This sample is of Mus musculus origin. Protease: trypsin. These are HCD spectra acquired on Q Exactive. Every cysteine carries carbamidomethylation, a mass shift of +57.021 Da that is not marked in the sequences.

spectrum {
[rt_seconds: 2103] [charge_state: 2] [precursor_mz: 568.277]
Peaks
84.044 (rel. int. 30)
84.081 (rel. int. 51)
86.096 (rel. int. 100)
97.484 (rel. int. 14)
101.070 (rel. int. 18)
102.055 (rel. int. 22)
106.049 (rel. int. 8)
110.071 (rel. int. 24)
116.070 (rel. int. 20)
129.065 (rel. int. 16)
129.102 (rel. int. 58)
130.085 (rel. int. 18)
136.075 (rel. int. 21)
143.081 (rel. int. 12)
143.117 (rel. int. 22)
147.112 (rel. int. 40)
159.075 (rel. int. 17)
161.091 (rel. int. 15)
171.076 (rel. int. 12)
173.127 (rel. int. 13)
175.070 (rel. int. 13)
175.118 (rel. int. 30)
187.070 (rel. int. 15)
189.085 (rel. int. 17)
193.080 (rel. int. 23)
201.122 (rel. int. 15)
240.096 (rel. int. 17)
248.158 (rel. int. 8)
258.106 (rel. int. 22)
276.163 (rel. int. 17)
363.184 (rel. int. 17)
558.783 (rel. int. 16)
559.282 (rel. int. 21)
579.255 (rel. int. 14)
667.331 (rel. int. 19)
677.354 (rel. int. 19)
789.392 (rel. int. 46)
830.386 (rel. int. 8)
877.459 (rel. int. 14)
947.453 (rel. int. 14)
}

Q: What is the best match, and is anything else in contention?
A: STSAPLTDSEK - 99%

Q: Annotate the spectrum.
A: 84.044 imm E-H2O; 84.081 imm K-NH3; 86.096 imm L/I; 102.055 imm E; 129.102 y1-H2O; 130.085 y1-NH3; 147.112 y1; 161.091 a2; 171.076 b2-H2O; 189.085 b2; 258.106 b3-H2O; 363.184 y3; 579.255 y5; 789.392 y7; 947.453 y9

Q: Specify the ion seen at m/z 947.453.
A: The peak at m/z 947.453 is y9: the last 9 residues (SAPLTDSEK), charge 1+.

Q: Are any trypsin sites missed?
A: Count: 0.

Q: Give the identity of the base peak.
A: The ion imm L/I accounts for m/z 86.096: the immonium ion of leucine or isoleucine.

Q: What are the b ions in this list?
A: b2.